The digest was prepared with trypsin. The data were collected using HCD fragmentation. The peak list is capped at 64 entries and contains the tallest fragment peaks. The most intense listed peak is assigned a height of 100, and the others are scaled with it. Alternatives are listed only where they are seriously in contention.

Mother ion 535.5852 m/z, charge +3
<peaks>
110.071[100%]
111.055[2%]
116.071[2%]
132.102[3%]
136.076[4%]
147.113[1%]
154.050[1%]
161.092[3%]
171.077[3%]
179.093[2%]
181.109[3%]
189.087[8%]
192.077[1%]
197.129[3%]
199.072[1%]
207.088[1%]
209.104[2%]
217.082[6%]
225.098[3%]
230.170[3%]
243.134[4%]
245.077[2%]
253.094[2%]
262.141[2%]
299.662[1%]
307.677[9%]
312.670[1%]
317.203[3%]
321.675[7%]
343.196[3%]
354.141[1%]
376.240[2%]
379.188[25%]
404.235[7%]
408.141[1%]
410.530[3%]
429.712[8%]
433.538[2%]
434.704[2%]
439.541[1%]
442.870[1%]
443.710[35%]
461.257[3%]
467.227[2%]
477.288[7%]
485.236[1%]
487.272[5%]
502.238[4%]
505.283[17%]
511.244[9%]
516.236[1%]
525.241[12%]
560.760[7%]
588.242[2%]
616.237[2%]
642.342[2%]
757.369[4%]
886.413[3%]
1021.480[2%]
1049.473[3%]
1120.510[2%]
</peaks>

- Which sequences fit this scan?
  (tmt)-SSTHDEYAHSEL (confident)

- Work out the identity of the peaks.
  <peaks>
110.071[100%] H immonium
111.055[2%] none
116.071[2%] none
132.102[3%] y1
136.076[4%] Y immonium
147.113[1%] none
154.050[1%] none
161.092[3%] ST-CO internal
171.077[3%] ST-H2O internal
179.093[2%] none
181.109[3%] AH-CO internal
189.087[8%] ST internal
192.077[1%] none
197.129[3%] none
199.072[1%] SE-H2O internal
207.088[1%] HS-H2O internal
209.104[2%] AH internal
217.082[6%] SE internal
225.098[3%] HS internal
230.170[3%] cleaved tag
243.134[4%] y2-H2O
245.077[2%] DE internal
253.094[2%] HD internal
262.141[2%] none
299.662[1%] none
307.677[9%] none
312.670[1%] b4-H2O^2
317.203[3%] b1
321.675[7%] b4^2
343.196[3%] none
354.141[1%] THD internal
376.240[2%] a2
379.188[25%] b5^2
404.235[7%] b2
408.141[1%] DEY internal
410.530[3%] none
429.712[8%] none
433.538[2%] none
434.704[2%] b6-H2O^2
439.541[1%] none
442.870[1%] none
443.710[35%] b6^2
461.257[3%] none
467.227[2%] y4-H2O
477.288[7%] a3
485.236[1%] y4
487.272[5%] b3-H2O
502.238[4%] none
505.283[17%] b3
511.244[9%] none
516.236[1%] b7-H2O^2
525.241[12%] b7^2
560.760[7%] b8^2
588.242[2%] none
616.237[2%] none
642.342[2%] b4
757.369[4%] b5
886.413[3%] b6
1021.480[2%] a7
1049.473[3%] b7
1120.510[2%] b8
</peaks>